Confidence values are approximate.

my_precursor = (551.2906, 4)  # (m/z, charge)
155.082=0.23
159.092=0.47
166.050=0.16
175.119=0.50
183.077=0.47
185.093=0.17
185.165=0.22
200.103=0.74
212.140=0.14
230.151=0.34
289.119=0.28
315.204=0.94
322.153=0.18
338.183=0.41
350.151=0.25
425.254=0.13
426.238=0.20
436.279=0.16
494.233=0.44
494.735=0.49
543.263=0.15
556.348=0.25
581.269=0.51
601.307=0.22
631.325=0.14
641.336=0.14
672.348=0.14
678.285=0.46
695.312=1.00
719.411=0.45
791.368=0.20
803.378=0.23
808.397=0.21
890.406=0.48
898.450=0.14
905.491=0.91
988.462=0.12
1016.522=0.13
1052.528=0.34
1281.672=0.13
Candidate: TKPDKVEIESPGILNGGEYR
Conf.: very likely, 90%
Modified residues: none | Monoisotopic mass: 2201.1328 Da | Intensity explained: 30% | Residues whose order the peaks leave open: T1-K2, P3-G12, G16-E18
Ion assignments: y1+ (175.119); b2-H2O+ (212.140); b2+ (230.151); y2+ (338.183); y5+ (581.269); b12++ (641.336); y6-NH3+ (678.285); y6+ (695.312); y7-NH3+ (791.368); y7+ (808.397); b12+ (1281.672)

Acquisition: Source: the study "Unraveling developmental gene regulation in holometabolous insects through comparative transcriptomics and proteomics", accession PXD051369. Sample origin: Bombyx mori. The sample: material: whole animal; time: pupa, day 3 post-pupation; stage: pupa. The sample was digested using trypsin. Recorded with HCD fragmentation (instrument: Orbitrap Exploris 480).